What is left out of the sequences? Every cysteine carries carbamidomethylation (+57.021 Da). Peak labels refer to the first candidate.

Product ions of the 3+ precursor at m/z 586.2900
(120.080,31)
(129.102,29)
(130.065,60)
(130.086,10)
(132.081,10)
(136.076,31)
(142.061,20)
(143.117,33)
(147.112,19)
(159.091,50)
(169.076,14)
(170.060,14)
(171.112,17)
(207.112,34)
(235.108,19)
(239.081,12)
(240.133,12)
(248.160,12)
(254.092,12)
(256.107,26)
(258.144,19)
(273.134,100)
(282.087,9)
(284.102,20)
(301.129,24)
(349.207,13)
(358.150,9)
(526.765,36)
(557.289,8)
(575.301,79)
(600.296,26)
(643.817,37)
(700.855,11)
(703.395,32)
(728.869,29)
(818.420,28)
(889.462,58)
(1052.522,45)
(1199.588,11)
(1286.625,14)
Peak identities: y1+ (147.112), y2+ (248.160), y3+ (349.207), y5+ (575.301), y6+ (703.395), y7+ (818.420), y8+ (889.462), y9+ (1052.522), y9++ (526.765), y10+ (1199.588), y10++ (600.296), y11+ (1286.625), y11++ (643.817), y13++ (728.869), b2+ (301.129), b3+ (358.150), y1-H2O+ (129.102), y1-NH3+ (130.086), y5-H2O+ (557.289), b2-NH3+ (284.102), a2+ (273.134), int GL-CO (143.117), int GL (171.112), int SF-CO (207.112), int SF (235.108), int GLS-H2O (240.133), int GLS (258.144), Imm-F (120.080), Imm-Y (136.076), Imm-W (159.091)
Suggested sequence: NWGLSFYADKPETTK 99%
Mods: none | Formula: C81H117N19O25 | Theoretical neutral mass: 1755.8468 Da | Share of listed intensity explained: 83% | Bonds covered: 12 of 14 | Source protein: Alpha-1-acid glycoprotein 2 (ORM2, P19652) | Position in protein: 139-153 | Species: Homo sapiens | Measured neutral mass: 1755.848 Da

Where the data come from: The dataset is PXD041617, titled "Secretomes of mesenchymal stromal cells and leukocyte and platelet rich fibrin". Sample origin: Homo sapiens. The study compares the secreted proteome of human bone marrow mesenchymal stromal cells with that of leukocyte- and platelet-rich fibrin, an established growth-factor therapy, in the context of wound healing and regeneration. Conditioned media from three donors per group were analysed by label-free quantitative proteomics, with an additional pooled sample per group. Sample conditions: material: L-PRF conditioned medium; extract: conditioned medium, 3 kDa ultrafiltration. The protein sample was treated with trypsin for digestion. Fragmentation by HCD; spectra measured on LTQ Orbitrap Elite.